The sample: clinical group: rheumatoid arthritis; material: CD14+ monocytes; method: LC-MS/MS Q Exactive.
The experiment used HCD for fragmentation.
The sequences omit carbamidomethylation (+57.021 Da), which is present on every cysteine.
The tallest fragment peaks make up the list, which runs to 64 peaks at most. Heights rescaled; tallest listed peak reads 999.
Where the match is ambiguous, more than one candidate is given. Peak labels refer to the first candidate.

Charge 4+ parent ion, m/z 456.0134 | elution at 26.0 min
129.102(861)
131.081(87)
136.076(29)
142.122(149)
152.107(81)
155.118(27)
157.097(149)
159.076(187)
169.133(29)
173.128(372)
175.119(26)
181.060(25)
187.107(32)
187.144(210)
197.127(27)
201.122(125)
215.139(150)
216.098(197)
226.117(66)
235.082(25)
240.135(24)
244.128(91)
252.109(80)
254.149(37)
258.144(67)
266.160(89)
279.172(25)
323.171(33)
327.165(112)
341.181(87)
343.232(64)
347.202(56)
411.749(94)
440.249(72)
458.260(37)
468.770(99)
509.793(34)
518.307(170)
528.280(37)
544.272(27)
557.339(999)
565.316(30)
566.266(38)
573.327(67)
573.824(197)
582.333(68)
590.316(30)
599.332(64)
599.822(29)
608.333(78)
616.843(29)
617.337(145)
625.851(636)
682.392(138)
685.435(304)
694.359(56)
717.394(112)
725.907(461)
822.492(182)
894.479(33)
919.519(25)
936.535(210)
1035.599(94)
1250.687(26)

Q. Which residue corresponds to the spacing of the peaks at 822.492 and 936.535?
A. Observed 114.043, residue mass 114.043, matched to asparagine (N).

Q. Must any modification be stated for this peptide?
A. No, none to report.

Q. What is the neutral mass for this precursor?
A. Neutral mass = 4 × (m/z − 1.00728) = 1820.024 Da.

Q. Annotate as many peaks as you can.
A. 347.20 -> y3 +RTA | 557.34 -> y5 +PL | 279.17 -> y5^2 | 685.44 -> y6 +K | 822.49 -> y7 +H | 411.75 -> y7^2 | 936.54 -> y8 +N | 468.77 -> y8^2 | 1035.60 -> y9 +V | 518.31 -> y9^2 | 582.33 -> y10^2 +Q | 1250.69 -> y11 +S | 625.85 -> y11^2 | 682.39 -> y12^2 +I | 725.91 -> y13^2 +S | 215.14 -> b2 +LT | 458.26 -> b5 +GVS | 509.79 -> y9-NH3^2 | 573.33 -> y10-H2O^2 | 573.82 -> y10-NH3^2 | 616.84 -> y11-H2O^2 | 617.34 -> y11-NH3^2 | 717.39 -> y13-NH3^2 | 197.13 -> b2-H2O | 254.15 -> b3-H2O | 440.25 -> b5-H2O | 187.14 -> a2 | 129.10 -> int. GV-CO | 131.08 -> int. TG-CO | 157.10 -> int. GV | 159.08 -> int. TG | 173.13 -> int. SI-CO | 187.11 -> int. VS | 201.12 -> int. SI | 216.10 -> int. SQ | 226.12 -> int. GVS-H2O | 240.14 -> int. TGV-H2O | 244.13 -> int. GVS | 252.11 -> int. NH | 258.14 -> int. TGV | 266.16 -> int. HK

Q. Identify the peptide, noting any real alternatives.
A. LTGVSISQVNHKPLRTA (0.99)

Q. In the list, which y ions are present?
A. y3, y5, y6, y7, y8, y9, y10, y11, y12 and y13.

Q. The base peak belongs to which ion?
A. The ion observed at m/z 557.339 is y5. It represents the last 5 residues (PLRTA), charge 1+.

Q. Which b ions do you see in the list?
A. b2 and b5.

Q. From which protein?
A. Flotillin-1 (FLOT1, O75955), residues 411 to 427.